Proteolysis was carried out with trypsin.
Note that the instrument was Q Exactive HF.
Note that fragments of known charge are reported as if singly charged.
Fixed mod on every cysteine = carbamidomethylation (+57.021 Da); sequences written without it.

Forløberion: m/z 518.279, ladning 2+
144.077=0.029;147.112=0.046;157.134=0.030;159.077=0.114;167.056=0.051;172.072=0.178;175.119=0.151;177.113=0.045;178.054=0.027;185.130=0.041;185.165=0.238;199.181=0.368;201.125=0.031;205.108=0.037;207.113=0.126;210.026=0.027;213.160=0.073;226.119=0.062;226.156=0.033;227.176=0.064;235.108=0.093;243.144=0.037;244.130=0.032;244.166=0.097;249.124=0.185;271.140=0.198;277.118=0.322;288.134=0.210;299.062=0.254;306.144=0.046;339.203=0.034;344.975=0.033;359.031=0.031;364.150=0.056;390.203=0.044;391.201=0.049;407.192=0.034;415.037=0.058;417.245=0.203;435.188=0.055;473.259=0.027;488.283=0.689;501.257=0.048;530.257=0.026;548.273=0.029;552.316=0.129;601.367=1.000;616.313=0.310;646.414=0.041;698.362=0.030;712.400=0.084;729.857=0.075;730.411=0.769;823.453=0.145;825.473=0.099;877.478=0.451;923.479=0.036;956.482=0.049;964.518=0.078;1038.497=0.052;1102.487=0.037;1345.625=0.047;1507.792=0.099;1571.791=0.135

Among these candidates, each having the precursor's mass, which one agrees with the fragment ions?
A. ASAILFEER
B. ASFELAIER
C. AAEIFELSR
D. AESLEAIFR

ASFELAIER (B).

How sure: 99%
Fragment annotation: 601.37: y5; 730.41: y6; 488.28: y4; 877.48: y7; 277.12: FE internal; 288.13: b3-H2O; 417.25: y3; 249.12: FE-CO internal; 175.12: y1; 207.11: SF-CO internal; 159.08: b2; 235.11: SF internal; 712.40: y6-H2O; 964.52: y8; 364.15: SFE internal; 435.19: b4; 306.14: b3; 390.20: FEL internal; 185.13: LA internal; 407.19: a4; 157.13: LA-CO internal; 548.27: b5; 530.26: b5-H2O